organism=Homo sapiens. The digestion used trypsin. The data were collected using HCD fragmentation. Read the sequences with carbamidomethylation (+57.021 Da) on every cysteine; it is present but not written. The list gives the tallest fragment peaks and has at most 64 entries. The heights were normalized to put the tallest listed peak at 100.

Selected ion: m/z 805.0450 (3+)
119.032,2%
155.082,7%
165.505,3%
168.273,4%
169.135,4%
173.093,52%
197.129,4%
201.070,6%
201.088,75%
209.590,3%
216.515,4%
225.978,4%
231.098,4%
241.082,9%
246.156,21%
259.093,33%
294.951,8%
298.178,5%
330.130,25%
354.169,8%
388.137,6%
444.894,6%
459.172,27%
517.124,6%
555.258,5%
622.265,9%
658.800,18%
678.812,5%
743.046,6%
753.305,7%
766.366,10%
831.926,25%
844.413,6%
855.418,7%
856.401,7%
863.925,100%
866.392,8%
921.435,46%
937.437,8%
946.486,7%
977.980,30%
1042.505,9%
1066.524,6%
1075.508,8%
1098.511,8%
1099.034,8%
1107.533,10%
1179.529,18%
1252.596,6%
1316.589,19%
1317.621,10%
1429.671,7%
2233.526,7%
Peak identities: [(169.135, "PV-CO internal"), (173.093, "a(2)"), (197.129, "PV internal"), (201.088, "b(2)"), (231.098, "EE-CO internal"), (241.082, "EE-H2O internal"), (246.156, "y(2)"), (259.093, "EE internal"), (298.178, "PVT internal"), (330.130, "b(3)"), (388.137, "EEE internal"), (459.172, "b(4)"), (622.265, "y(5)"), (658.800, "y(11)^2"), (753.305, "y(6)"), (831.926, "y(15)-CH4SO^2"), (855.418, "y(15)-NH3^2"), (863.925, "y(15)^2"), (866.392, "y(7)"), (921.435, "y(16)^2"), (937.437, "y(8)"), (977.980, "y(17)^2"), (1042.505, "y(18)^2"), (1098.511, "y(19)-NH3^2"), (1179.529, "y(10)"), (1252.596, "y(11)-CH4SO"), (1316.589, "y(11)"), (1429.671, "y(12)")]
Sequence: AEEELDPVTLHNQALMNM[Oxidation]DAR
Probability correct: 95%
PTMs: oxidation on M18
Theoretical neutral mass: 2412.1050 Da
Explained intensity: 79%
Cleavages seen: 13 of 20
Precursor neutral mass: 2412.113 Da